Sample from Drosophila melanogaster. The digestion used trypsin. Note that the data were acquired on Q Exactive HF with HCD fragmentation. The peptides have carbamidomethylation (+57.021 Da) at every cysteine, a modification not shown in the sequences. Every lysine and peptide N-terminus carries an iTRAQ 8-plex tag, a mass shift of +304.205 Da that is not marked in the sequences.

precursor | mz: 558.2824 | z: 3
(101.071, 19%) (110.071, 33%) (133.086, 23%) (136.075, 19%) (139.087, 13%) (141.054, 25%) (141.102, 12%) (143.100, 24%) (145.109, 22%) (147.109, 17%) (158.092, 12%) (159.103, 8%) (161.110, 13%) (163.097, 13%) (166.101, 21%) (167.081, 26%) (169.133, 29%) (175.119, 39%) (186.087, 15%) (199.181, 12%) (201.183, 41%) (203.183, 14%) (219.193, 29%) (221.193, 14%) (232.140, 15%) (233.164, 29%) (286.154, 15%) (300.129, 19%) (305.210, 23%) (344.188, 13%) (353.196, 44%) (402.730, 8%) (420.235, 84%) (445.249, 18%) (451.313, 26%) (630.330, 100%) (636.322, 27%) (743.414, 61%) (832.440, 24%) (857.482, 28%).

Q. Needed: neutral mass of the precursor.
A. M = (m/z − 1.00728) × 3 = 1671.825 Da.

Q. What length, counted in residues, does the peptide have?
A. 12 residues in total.

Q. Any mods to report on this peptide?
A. Yes, list phosphorylation on S3.

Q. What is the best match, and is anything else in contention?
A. DFS(+79.97)PVIGQNVGR
Match confidence: confident, 99%

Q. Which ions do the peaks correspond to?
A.
- 175.119: y1
- 232.140: y2
- 445.249: y4
- 630.330: y6
- 743.414: y7
- 420.235: b1
- 158.092: y1-17
- 636.322: b3-98
- 832.440: b5-98
- 300.129: internal-GQN
- 101.071: imm. Q
- 305.210: intact tag

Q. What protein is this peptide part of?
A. Ubiquitin carboxyl-terminal hydrolase (Usp8, Q8MQX4), residues 549 to 560 (shared; other genes: 1).

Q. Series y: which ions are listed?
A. y1, y2, y4, y6 and y7.